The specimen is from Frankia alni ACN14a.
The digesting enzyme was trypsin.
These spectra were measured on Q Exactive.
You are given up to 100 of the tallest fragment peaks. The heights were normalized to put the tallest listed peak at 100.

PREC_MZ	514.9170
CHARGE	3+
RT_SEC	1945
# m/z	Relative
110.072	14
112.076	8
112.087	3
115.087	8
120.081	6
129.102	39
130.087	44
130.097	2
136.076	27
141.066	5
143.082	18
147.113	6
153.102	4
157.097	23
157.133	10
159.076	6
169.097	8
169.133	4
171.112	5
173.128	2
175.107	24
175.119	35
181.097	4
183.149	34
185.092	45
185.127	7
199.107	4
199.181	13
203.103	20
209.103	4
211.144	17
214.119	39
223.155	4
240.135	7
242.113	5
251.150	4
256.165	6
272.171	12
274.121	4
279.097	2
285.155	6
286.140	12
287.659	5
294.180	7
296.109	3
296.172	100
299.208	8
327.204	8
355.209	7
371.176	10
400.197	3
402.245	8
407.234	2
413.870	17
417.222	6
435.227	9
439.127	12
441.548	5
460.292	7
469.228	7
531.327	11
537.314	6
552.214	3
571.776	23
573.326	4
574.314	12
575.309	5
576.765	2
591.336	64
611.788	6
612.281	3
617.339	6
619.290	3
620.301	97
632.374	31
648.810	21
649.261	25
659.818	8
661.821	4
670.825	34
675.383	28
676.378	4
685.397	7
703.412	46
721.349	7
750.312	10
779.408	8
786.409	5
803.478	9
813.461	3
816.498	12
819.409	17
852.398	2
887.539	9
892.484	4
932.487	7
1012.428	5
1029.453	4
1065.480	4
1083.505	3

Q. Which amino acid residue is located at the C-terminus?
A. R, arginine.

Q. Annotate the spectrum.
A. immonium R-NH3 = 112.09 | immonium Y = 136.08 | a2 = 175.11 | y1 = 175.12 | b2-H2O = 185.09 | b2 = 203.10 | b3-H2O = 286.14 | y4-NH3(2+) = 287.66 | y4(2+) = 296.17 | PLC(cam) internal = 371.18 | y9(3+) = 413.87 | PYR internal = 417.22 | C(cam)YD internal = 439.13 | LC(cam)YD internal = 552.21 | y8(2+) = 571.78 | y4-H2O = 573.33 | y4-NH3 = 574.31 | y4 = 591.34 | y9-NH3(2+) = 611.79 | y9(2+) = 620.30 | PLC(cam)YD internal = 649.26 | y10-H2O(2+) = 661.82 | y10(2+) = 670.83 | y11(2+) = 721.35 | y6-NH3 = 852.40 | y7-NH3 = 1012.43 | y7 = 1029.45

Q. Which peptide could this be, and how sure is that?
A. {"TTTPLC(cam)YDPYRR": "very strong, 99%"}
Probable second peptide in the scan: AAALATATALR, 2+, precursor 515.31. Ions: b2 = 143.08 | b3 = 214.12 | b4 = 327.20 | y5 = 531.33 | y6 = 632.37 | y7 = 703.41 | y8 = 816.50